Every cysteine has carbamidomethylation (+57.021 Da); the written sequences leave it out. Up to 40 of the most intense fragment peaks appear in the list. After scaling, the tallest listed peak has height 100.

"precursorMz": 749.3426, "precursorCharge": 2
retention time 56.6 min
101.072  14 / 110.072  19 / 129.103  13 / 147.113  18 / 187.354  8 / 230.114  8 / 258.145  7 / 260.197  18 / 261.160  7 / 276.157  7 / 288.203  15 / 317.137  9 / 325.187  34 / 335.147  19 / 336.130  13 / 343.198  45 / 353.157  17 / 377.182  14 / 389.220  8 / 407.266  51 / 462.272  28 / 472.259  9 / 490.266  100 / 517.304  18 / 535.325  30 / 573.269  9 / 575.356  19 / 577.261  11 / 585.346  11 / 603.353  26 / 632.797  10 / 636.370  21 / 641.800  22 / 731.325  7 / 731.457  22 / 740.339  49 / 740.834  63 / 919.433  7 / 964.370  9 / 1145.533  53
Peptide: QSHPESAEDLQEK
Confidence in the match: 0.99
Other candidates: nothing close
Formula: C61H96N18O26
Error: -2.4 ppm
Explained intensity: 42%
Bond coverage: 6 of 12
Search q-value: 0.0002
Source protein: Spectrin alpha chain, non-erythrocytic 1 (SPTAN1, Q13813)
Position in protein: 1301-1313
Species: Homo sapiens
Neutral mass: 1496.671 Da
Specificity: one end was not made by the enzyme
Order taken from the database: Q1-S2, P4-E5, S6-D9, L10-Q11
Peak annotations:
101.072 → a1+
110.072 → immonium H
129.103 → y1-H2O+
147.113 → y1+
258.145 → y2-H2O+
276.157 → y2+
335.147 → b3-H2O+
336.130 → b3-NH3+
353.157 → b3+
517.304 → y4+
573.269 → y10++
632.797 → y11-H2O++
641.800 → y11++
740.339 → precursor-H2O++
740.834 → precursor-NH3++
919.433 → y8+
964.370 → b9-NH3+
1145.533 → y10+

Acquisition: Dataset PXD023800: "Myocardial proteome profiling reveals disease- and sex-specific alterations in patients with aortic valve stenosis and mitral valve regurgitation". The sample material stems from Homo sapiens. Sample conditions: run type: pooled QC; method: Q Exactive HF-X, label-free data-dependent acquisition, unfractionated. Proteolysis: trypsin. Fragmentation used: HCD.